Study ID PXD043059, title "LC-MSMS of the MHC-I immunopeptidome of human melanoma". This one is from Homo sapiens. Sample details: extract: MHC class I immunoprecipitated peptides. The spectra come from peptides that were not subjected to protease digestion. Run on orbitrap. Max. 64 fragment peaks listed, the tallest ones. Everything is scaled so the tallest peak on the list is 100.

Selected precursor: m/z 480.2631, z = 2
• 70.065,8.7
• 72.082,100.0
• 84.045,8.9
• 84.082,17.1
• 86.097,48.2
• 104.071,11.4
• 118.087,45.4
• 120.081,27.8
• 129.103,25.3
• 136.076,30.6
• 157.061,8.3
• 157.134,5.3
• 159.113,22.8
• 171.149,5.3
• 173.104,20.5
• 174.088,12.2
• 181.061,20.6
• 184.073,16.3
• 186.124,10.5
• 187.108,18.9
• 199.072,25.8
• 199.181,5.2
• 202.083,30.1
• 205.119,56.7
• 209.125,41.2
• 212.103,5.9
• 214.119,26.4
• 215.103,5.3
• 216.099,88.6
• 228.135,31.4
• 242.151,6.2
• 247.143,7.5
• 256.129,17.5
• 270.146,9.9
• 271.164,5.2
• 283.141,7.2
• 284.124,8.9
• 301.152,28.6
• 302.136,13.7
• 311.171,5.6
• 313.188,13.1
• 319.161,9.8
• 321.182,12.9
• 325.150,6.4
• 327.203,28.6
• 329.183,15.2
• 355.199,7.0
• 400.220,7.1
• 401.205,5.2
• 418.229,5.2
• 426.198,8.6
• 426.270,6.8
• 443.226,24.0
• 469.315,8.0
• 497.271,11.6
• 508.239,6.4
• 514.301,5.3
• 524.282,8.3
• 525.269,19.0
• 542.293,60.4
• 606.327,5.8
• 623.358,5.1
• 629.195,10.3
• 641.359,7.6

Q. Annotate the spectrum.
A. 118.087 -> y1, 205.119 -> y2, 319.161 -> y3, 418.229 -> y4, 216.099 -> b2, 329.183 -> b3, 443.226 -> b4, 542.293 -> b5, 641.359 -> b6, 187.108 -> y2-H2O, 301.152 -> y3-H2O, 302.136 -> y3-NH3, 400.220 -> y4-H2O, 401.205 -> y4-NH3, 199.072 -> b2-NH3, 311.171 -> b3-H2O, 426.198 -> b4-NH3, 524.282 -> b5-H2O, 525.269 -> b5-NH3, 623.358 -> b6-H2O, 514.301 -> a5, 174.088 -> int NS-CO, 184.073 -> int NS-H2O, 186.124 -> int NV-CO, 202.083 -> int NS, 214.119 -> int NV, 228.135 -> int LN, 242.151 -> int QL, 313.188 -> int NVV, 327.203 -> int LNV, 426.270 -> int LNVV, 72.082 -> imm V, 84.045 -> imm Q-NH3, 86.097 -> imm L/I

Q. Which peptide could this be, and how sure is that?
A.
1) SQLNVVNSV, high

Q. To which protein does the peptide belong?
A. Retinoic acid receptor RXR-gamma (RXRG, P48443), residues 98 to 106.

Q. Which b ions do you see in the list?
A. b2, b3, b4, b5 and b6.

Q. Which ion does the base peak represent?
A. The signal at m/z 72.082 is annotated imm V: the immonium ion of valine.